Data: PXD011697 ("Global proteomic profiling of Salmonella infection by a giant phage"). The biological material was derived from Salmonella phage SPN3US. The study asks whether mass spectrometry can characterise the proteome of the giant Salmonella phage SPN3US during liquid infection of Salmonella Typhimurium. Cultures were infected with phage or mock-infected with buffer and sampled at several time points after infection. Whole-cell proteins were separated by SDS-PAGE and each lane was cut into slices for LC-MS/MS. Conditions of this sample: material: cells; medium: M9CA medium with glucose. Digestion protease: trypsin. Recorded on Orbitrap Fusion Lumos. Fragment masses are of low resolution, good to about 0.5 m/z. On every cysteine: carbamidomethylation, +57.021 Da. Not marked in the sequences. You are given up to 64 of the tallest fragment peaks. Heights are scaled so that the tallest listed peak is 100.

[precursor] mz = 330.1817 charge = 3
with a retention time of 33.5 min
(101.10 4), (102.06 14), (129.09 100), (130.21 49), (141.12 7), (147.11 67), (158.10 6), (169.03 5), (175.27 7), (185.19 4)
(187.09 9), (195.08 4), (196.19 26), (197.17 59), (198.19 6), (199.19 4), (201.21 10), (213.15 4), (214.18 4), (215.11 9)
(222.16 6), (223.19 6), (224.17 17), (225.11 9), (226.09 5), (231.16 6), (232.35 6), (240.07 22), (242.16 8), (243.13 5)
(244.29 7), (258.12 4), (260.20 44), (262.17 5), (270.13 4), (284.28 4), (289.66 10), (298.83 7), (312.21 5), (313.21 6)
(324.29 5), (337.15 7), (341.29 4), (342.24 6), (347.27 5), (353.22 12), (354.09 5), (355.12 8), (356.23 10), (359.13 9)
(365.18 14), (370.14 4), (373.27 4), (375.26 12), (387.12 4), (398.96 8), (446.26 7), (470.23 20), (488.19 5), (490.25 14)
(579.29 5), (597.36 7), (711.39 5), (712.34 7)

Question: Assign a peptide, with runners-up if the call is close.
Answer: {"QLEKDDIK": "confident, 99%"}

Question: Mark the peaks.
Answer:
- y1, 147.11
- y2, 260.20
- y3, 375.26
- y4, 490.25
- y1-H2O, 129.09
- b2-H2O, 224.17
- b3-H2O, 353.22
- b6-H2O^2+, 356.23
- a1, 101.10
- a2, 214.18
- b6^2+ or y6-H2O^2+, 365.18